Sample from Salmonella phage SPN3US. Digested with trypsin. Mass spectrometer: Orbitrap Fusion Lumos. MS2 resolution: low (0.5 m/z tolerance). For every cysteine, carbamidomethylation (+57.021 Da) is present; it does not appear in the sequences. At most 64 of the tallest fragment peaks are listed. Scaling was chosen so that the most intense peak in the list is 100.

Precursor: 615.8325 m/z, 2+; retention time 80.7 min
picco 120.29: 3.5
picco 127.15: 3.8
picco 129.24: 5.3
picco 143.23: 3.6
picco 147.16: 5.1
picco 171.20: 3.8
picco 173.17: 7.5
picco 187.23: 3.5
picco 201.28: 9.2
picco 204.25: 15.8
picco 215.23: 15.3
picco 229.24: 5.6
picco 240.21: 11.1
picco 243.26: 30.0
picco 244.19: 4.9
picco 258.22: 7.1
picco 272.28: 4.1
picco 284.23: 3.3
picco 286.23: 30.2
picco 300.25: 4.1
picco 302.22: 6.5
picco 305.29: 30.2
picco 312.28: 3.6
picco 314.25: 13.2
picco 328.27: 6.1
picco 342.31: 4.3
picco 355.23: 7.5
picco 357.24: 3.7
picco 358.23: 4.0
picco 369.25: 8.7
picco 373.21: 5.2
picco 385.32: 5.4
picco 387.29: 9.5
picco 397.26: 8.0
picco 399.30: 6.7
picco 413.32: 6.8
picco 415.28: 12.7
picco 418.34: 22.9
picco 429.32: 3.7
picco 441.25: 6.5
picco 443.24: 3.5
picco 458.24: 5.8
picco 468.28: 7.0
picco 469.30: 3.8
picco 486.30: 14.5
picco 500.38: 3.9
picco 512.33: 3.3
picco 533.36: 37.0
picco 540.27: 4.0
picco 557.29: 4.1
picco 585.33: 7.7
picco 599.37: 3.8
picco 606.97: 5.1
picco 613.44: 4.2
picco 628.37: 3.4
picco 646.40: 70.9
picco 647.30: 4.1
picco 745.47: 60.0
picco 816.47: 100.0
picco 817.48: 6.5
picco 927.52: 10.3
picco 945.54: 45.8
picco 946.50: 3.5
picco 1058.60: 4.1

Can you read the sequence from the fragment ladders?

The neutral mass is 1229.650 Da for the 2+ precursor at m/z 615.8325.

The y series goes from the C-terminus, and its starting value is water plus a proton (19.018):
y1 147.16: +128.14 = K/Q
y2 204.25: +57.09 = G
y3 305.29: +101.04 = T
y4 418.34: +113.05 = L/I
y5 533.36: +115.02 = D
y6 646.40: +113.04 = L/I
y7 745.47: +99.07 = V
y8 816.47: +71.00 = A
y9 945.54: +129.07 = E
y10 1058.60: +113.06 = L/I
The last y ion falls 172.06 short of MH+, which corresponds to possibly A + T, or D + G (order not shown)

Take a proton (1.007) as the start and read the b series from the N-terminus:
b2 173.17: +172.16 = possibly A + T, or D + G (order not shown)
b3 286.23: +113.06 = L/I
b4 415.28: +129.05 = E
b5 486.30: +71.02 = A
b6 585.33: +99.03 = V

Combined: [172.16]LEAVLDLTG(K/Q). These steps give only the mass of each gap. Each L may be isoleucine.

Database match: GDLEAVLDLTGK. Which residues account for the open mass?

The gap of 172.16 is GD, calculated 172.048.
Its calculated mass is 1229.650 Da, and the precursor gives 1229.650.

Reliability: secure, 99%
Annotated peaks:
129.24  y1-H2O
147.16  y1
173.17  b2
187.23  y2-NH3
204.25  y2
258.22  a3
286.23  b3
305.29  y3
387.29  a4
397.26  b4-H2O
415.28  b4
418.34  y4
458.24  a5
468.28  b5-H2O
486.30  b5
533.36  y5
585.33  b6
606.97  precursor-H2O 2+
628.37  y6-H2O
646.40  y6
647.30  y6 isotope
745.47  y7
816.47  y8
817.48  y8 isotope
927.52  y9-H2O
945.54  y9
946.50  y9 isotope
1058.60  y10